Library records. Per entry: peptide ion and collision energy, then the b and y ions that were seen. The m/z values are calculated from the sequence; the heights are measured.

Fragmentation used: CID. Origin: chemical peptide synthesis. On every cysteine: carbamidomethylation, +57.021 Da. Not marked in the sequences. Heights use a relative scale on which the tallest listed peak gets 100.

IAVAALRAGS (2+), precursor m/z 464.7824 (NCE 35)
[185.13,41] [b2];[234.11,7] [y3];[284.20,34] [b3];[287.67,2] [y6^2];[348.23,5] [b7^2];
[355.23,35] [b4];[372.72,56] [y8^2];[383.75,5] [b8^2];[390.21,33] [y4];[408.24,7] [y9^2];
[412.26,29] [b9^2];[426.27,47] [b5];[503.29,60] [y5];[539.36,26] [b6];[574.33,77] [y6];
[645.37,100] [y7];[695.46,40] [b7];[744.44,96] [y8];[766.49,10] [b8];[815.47,10] [y9];
[823.51,5] [b9]

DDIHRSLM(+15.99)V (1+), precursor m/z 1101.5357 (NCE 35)
[481.20,2] [b4];[621.34,1] [y5];[637.31,6] [b5];[724.34,2] [b6];[758.40,2] [y6];
[837.42,4] [b7];[871.48,100] [y7];[984.46,12] [b8];[986.51,61] [y8]

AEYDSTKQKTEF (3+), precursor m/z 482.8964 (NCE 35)
[201.09,12] [b2];[542.27,7] [y9^2];[623.80,100] [y10^2];[641.30,3] [b11^2];[652.33,1] [y5];
[688.32,8] [y11^2]

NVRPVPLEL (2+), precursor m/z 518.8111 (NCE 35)
[214.12,2] [b2];[261.14,4] [y2];[332.20,3] [b6^2];[370.22,6] [b3];[388.74,6] [b7^2];
[453.26,100] [b8^2];[461.79,2] [y8^2];[471.28,36] [y4];[566.34,49] [b5];[667.40,5] [y6];
[776.48,18] [b7];[823.50,5] [y7];[905.52,10] [b8]

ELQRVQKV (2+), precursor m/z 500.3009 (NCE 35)
[246.18,37] [y2];[371.19,5] [b3];[374.24,11] [y3];[377.71,16] [b6^2];[379.24,21] [y6^2];
[435.78,53] [y7^2];[441.76,47] [b7^2];[473.31,26] [y4];[527.29,16] [b4];[626.36,37] [b5];
[629.41,16] [y5];[754.42,100] [b6];[757.47,26] [y6];[882.52,5] [b7]

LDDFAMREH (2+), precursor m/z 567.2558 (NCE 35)
[229.12,6] [b2];[285.12,3] [y2];[286.63,1] [y4^2];[322.15,5] [y5^2];[344.15,20] [b3];
[395.69,30] [y6^2];[441.22,22] [y3];[453.20,100] [y7^2];[489.72,2] [b8^2];[491.21,4] [b4];
[510.71,23] [y8^2];[572.26,14] [y4];[643.30,55] [y5];[693.29,3] [b6];[790.37,24] [y6];
[849.39,8] [b7];[905.39,19] [y7];[978.43,32] [b8];[1020.42,5] [y8]